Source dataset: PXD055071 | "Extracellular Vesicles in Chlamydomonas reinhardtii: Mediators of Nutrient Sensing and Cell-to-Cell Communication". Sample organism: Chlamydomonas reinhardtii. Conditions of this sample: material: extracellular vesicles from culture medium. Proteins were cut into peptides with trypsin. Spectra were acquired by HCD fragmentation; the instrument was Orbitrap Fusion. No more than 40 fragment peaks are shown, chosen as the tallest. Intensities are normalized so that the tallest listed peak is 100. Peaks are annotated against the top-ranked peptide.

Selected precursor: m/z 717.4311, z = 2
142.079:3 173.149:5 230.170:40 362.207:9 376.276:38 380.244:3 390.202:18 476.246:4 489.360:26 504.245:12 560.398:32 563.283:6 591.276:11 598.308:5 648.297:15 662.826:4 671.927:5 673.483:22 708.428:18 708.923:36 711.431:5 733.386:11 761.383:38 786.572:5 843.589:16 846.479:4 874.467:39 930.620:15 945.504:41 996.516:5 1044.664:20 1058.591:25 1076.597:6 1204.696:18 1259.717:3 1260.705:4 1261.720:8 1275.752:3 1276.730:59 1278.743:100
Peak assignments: {"230.17": "intact tag", "362.21": "a1", "376.28": "y1", "390.20": "b1", "476.25": "a2", "489.36": "y2", "504.25": "b2", "560.40": "y3", "563.28": "a3", "591.28": "b3", "648.30": "b4", "673.48": "y4", "708.43": "parent-18^2", "708.92": "parent-17^2", "733.39": "a5", "761.38": "b5", "786.57": "y5", "843.59": "y6", "874.47": "b6", "930.62": "y7", "945.50": "b7", "1044.66": "y8", "1058.59": "b8"}
Best match: (+229.16)-C(+57.02)NSGLLALK(+229.16)
Match confidence: 99%
Modifications: a TMT 6/10/11-plex tag on the N-terminus, carbamidomethylation on C1 and a TMT 6/10/11-plex tag on K9; Molecular formula: C57[13C]8H114N14[15N]2O17S; Monoisotopic mass: 1432.8478 Da; Error: -0.1 ppm; Backbone bonds with an ion: 8 of 8; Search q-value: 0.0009; Protein match: Ion transport domain-containing protein (CHLRE_10g434600v5, A0A2K3DA34); Taxon: Chlamydomonas reinhardtii; Neutral mass: 1432.848 Da; Order taken from the database: none